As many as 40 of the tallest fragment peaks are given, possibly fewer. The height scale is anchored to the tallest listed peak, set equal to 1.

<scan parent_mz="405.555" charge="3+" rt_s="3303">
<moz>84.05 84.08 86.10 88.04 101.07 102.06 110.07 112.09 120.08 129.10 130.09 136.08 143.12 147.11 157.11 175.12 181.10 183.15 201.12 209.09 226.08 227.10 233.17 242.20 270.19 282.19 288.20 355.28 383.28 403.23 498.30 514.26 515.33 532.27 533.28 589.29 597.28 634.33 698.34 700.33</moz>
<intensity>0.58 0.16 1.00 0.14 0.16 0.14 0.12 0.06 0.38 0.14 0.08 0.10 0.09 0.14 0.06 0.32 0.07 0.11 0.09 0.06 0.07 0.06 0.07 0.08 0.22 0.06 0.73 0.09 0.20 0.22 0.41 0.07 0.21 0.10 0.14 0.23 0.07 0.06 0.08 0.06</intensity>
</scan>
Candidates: {"RLLDQGEDLR": "almost certain, 99%"}
Modifications: none
Molecular formula: C50H87N17O18
Backbone bonds with an ion: 8 of 9
Source protein: Cingulin (CGN, Q9P2M7)
Location: 429-438
Protein's organism: Homo sapiens
Labelled peaks:
86.10: L/I immonium
288.20: y2
84.05: E-H2O immonium
498.30: b4
175.12: y1
589.29: y5
403.23: y3
270.19: b2
383.28: b3
101.07: Q immonium
88.04: D immonium
102.06: E immonium
532.27: y4
355.28: a3
242.20: a2
514.26: y4-H2O
700.33: y6-NH3
112.09: R-NH3 immonium
157.11: y1-H2O

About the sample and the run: The analysed material came from Homo sapiens. Sample details: material: cell line; strain: JHOS4. For digestion, trypsin was used. These are HCD spectra.